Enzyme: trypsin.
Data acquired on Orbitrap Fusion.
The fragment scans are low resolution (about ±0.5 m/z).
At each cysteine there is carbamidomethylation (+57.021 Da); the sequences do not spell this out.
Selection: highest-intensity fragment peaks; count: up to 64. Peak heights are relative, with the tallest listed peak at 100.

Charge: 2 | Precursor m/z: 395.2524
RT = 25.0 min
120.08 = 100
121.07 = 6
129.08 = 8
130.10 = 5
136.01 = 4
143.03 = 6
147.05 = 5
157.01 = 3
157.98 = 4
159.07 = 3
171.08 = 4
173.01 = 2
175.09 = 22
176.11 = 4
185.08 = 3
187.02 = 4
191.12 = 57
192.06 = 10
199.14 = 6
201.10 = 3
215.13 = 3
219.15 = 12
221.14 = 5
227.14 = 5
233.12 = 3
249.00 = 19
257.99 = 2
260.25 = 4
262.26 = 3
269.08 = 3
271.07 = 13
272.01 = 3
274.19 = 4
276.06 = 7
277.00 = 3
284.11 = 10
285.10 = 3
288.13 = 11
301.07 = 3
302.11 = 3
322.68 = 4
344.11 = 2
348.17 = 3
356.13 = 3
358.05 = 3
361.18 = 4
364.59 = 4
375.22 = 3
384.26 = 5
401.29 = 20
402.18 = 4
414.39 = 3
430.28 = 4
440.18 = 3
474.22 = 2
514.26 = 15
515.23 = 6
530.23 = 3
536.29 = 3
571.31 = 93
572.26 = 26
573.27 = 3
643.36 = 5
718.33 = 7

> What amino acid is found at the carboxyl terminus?
R, arginine.

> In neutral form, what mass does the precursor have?
788.490 Da, which is the difference m/z − 1.00728 multiplied by 2.

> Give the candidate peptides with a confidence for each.
AFGLLLR 0.99

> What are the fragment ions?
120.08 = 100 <imm. F>
121.07 = 6 <n/a>
129.08 = 8 <n/a>
130.10 = 5 <n/a>
136.01 = 4 <n/a>
143.03 = 6 <n/a>
147.05 = 5 <n/a>
157.01 = 3 <y1-18>
157.98 = 4 <y1-17>
159.07 = 3 <n/a>
171.08 = 4 <n/a>
173.01 = 2 <n/a>
175.09 = 22 <y1>
176.11 = 4 <n/a>
185.08 = 3 <n/a>
187.02 = 4 <n/a>
191.12 = 57 <a2>
192.06 = 10 <n/a>
199.14 = 6 <n/a>
201.10 = 3 <b2-18>
215.13 = 3 <n/a>
219.15 = 12 <b2>
221.14 = 5 <n/a>
227.14 = 5 <n/a>
233.12 = 3 <n/a>
249.00 = 19 <n/a>
257.99 = 2 <n/a>
260.25 = 4 <n/a>
262.26 = 3 <n/a>
269.08 = 3 <n/a>
271.07 = 13 <y2-17>
272.01 = 3 <n/a>
274.19 = 4 <n/a>
276.06 = 7 <b3>
277.00 = 3 <n/a>
284.11 = 10 <n/a>
285.10 = 3 <n/a>
288.13 = 11 <y2>
301.07 = 3 <n/a>
302.11 = 3 <n/a>
322.68 = 4 <n/a>
344.11 = 2 <n/a>
348.17 = 3 <n/a>
356.13 = 3 <n/a>
358.05 = 3 <n/a>
361.18 = 4 <n/a>
364.59 = 4 <n/a>
375.22 = 3 <n/a>
384.26 = 5 <n/a>
401.29 = 20 <y3>
402.18 = 4 <y3+i>
414.39 = 3 <n/a>
430.28 = 4 <n/a>
440.18 = 3 <n/a>
474.22 = 2 <n/a>
514.26 = 15 <y4>
515.23 = 6 <y4+i>
530.23 = 3 <n/a>
536.29 = 3 <n/a>
571.31 = 93 <y5>
572.26 = 26 <y5+i>
573.27 = 3 <n/a>
643.36 = 5 <n/a>
718.33 = 7 <y6>